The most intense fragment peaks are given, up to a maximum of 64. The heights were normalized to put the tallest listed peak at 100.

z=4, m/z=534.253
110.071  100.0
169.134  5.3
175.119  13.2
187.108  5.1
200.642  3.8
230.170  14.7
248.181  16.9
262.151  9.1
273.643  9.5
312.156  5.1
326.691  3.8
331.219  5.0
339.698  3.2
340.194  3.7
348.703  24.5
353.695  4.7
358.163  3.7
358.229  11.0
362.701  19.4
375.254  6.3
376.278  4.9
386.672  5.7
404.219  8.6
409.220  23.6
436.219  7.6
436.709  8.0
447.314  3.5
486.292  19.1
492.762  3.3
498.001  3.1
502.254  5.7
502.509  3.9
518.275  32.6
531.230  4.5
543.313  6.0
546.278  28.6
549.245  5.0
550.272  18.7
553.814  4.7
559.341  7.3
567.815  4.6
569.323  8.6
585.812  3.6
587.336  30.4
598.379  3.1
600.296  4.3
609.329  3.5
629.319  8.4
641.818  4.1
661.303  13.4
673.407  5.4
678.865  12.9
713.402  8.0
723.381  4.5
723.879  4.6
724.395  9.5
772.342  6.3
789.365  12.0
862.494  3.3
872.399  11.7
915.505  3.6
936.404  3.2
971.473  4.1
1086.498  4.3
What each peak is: {"175.119": "y1", "262.151": "y2", "409.220": "y3", "546.278": "y4", "273.643": "y4^2+", "661.303": "y5", "789.365": "y6", "936.404": "y7", "358.229": "b1", "486.292": "b2", "587.336": "b3", "724.395": "b4", "362.701": "b4^2+", "436.219": "b5^2+", "492.762": "b6^2+", "550.272": "b7^2+", "772.342": "y6-17", "386.672": "y6-17^2+", "872.399": "y7-64", "971.473": "y8-64", "1086.498": "y9-64", "569.323": "b3-18", "353.695": "b4-18^2+", "559.341": "a3", "110.071": "imm. H", "230.170": "whole tag"}
Top candidate: [TMT6plex]-QQTHM[Oxidation]LDVM[Oxidation]QDHFSR
Confidence: 99%
Alternative assignments: none
Modified residues: a TMT 6/10/11-plex tag on the N-terminus, oxidation on M5 and oxidation on M9
Calculated monoisotopic mass: 2132.9934 Da
Explained intensity: 61%
Cleavages seen: 14 of 14
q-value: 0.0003
Protein: Clusterin (CLU, P10909)
Taxon: Homo sapiens
Order taken from the database: none

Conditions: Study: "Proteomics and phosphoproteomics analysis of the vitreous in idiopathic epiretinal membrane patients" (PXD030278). This one is from Homo sapiens. Vitreous lysed with protease and phosphatase inhibitors, acetone-precipitated, trypsin-digested, TMT-labelled, high-pH RP fractionated into 9 fractions, IMAC phosphopeptide enrichment; nanoLC-MS/MS on Orbitrap Exploris 480 with FAIMS, DDA HCD. Sample conditions: material: vitreous humor. The protease here was trypsin. Instrument used: Orbitrap Exploris 480. Fragmentation used: HCD.